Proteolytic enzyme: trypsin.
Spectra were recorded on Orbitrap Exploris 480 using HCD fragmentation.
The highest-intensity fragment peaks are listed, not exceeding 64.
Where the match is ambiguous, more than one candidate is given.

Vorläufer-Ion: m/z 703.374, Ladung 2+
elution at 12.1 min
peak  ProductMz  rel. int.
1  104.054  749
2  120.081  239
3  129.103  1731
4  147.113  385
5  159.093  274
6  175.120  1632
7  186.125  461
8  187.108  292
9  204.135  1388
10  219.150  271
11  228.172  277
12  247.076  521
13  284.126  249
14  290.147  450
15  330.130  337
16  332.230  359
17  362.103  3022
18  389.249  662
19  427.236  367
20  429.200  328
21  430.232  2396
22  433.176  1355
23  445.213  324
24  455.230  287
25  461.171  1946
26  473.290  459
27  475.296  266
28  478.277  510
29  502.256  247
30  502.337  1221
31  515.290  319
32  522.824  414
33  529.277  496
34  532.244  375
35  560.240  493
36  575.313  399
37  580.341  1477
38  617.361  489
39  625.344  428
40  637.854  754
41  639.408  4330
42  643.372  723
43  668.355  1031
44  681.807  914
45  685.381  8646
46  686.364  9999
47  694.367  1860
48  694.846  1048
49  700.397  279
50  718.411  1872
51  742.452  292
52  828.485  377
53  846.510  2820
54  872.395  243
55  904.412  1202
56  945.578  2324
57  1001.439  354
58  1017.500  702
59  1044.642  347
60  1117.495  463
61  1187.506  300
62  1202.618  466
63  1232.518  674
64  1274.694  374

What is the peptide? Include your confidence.
  MDDVVKTDIGKGK	0.99

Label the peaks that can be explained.
M immonium at 104.05; y1-H2O at 129.10; y1 at 147.11; y2-H2O at 186.13; y2-NH3 at 187.11; y2 at 204.14; int VK at 228.17; b2 at 247.08; int DDV at 330.13; y3 at 332.23; b3 at 362.10; y4 at 389.25; int DDVV at 429.20; a4 at 433.18; b4 at 461.17; y9 2+ at 473.29; y5 at 502.34; y10 2+ at 522.82; a5 at 532.24; b5 at 560.24; y11 2+ at 580.34; y6 at 617.36; y12 2+ at 637.85; precursor-H2O 2+ at 694.37; y7-H2O at 700.40; y7 at 718.41; y8 at 846.51; b8 at 904.41; y9 at 945.58; b9 at 1017.50; y10 at 1044.64; b11 at 1202.62; y12 at 1274.69

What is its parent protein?
Coenzyme F420 hydrogenase subunit beta (fruB, Q6LXG6, Methanococcus maripaludis), residues 155 to 167.